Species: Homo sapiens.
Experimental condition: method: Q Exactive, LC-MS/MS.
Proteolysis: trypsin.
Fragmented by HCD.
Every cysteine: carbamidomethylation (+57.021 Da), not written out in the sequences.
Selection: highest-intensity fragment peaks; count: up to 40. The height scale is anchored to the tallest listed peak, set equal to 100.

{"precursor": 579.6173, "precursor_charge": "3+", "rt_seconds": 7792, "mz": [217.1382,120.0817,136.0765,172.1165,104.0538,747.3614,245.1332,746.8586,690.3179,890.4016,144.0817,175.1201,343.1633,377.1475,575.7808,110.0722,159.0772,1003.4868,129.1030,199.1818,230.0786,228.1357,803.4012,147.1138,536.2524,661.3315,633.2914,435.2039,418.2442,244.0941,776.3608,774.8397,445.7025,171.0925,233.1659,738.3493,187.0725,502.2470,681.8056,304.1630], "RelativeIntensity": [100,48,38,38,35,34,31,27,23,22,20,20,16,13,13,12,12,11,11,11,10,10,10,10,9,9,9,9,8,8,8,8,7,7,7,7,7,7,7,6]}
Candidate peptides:
- MLLNDFLNDQN[Deamidated]RDK	moderate
- MLLNDFLNDQ[Deamidated]NRDK	very low
The fragments leave the site open.
Species: Homo sapiens; Observed mass: 1735.830 Da
Annotated peaks under the best match: y1 at 147.1138; y3 at 418.2442; y5 at 661.3315; y6 at 776.3608; y7 at 890.4016; y7++ at 445.7025; y8 at 1003.4868; y8++ at 502.2470; y9++ at 575.7808; y10++ at 633.2914; y11++ at 690.3179; y12++ at 746.8586; y13++ at 803.4012; b2 at 245.1332; b12++ at 738.3493; y1-H2O at 129.1030; y11-NH3++ at 681.8056; a2 at 217.1382; int. LN at 228.1357; int. ND at 230.0786; int. DQ at 244.0941; int. LND at 343.1633; int. NDF at 377.1475; imm M at 104.0538; imm F at 120.0817; y12++ iso1 at 747.3614